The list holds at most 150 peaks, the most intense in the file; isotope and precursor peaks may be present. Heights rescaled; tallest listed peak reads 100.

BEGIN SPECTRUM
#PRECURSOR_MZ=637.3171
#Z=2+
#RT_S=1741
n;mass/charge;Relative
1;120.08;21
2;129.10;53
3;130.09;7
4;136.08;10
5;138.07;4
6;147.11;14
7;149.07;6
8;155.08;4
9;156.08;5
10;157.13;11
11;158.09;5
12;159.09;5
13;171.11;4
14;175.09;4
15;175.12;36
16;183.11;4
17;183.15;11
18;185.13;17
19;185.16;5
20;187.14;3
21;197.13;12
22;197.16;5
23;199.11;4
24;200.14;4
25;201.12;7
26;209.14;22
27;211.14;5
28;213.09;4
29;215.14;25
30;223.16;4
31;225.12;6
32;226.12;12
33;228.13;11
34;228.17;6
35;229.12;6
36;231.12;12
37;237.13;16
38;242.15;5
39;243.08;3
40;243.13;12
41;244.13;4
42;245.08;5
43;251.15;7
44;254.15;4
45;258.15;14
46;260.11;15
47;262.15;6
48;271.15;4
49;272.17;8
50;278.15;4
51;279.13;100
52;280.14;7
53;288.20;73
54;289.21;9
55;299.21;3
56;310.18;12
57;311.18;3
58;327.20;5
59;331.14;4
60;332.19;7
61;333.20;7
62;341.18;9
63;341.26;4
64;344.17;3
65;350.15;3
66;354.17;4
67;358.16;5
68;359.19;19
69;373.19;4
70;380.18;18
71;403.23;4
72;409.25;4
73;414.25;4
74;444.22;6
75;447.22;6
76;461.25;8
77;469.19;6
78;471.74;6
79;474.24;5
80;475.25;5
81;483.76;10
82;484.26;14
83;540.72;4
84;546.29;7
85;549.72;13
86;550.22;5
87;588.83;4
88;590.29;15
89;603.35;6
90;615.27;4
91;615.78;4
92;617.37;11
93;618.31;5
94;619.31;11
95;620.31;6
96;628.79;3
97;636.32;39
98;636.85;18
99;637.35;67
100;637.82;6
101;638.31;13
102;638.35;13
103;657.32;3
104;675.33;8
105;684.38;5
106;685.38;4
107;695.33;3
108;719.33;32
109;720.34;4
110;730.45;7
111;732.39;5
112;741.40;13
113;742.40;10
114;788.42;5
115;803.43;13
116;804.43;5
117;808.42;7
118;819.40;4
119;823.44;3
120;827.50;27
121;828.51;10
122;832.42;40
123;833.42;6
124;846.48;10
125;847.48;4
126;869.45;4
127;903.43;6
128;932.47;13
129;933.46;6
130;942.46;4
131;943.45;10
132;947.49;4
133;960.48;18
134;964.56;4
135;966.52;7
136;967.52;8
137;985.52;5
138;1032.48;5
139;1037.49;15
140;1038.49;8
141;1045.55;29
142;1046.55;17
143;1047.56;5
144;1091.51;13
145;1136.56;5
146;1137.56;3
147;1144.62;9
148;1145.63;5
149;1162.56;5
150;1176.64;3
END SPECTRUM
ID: HVNDLYEDLR (confidence 99%)
Modifications: none
Formula: C55H84N16O19
Monoisotopic mass: 1272.6099 Da
Precursor error: +7.7 ppm
Observed mass: 1272.620 Da
Residues whose order the peaks leave open: N3-D4, Y6-E7
Matched peaks:
y2: 288.20
y1: 175.12
a2: 209.14
b2: 237.13
y8: 1037.49
imm(Y): 136.08
y2+i: 289.21
y8+i: 1038.49
y6: 808.42
y9: 1136.56
y1-17: 158.09
y3: 403.23
y9+i: 1137.56
y5: 695.33
Apparently also in the isolation window: ELEDLEVDGQK/2 at m/z 637.81, with y1 147.11, b2 243.13, y3 332.19, y4 447.22, y5 546.29, y6 675.33, y7 788.42

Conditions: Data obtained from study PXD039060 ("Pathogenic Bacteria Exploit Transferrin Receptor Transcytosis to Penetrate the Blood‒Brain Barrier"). The sample is from Homo sapiens. Conditions of this sample: strain: HBMEC (human brain microvascular endothelial cells). The protein sample was treated with trypsin for digestion. Instrument: Q Exactive HF; fragmentation: HCD.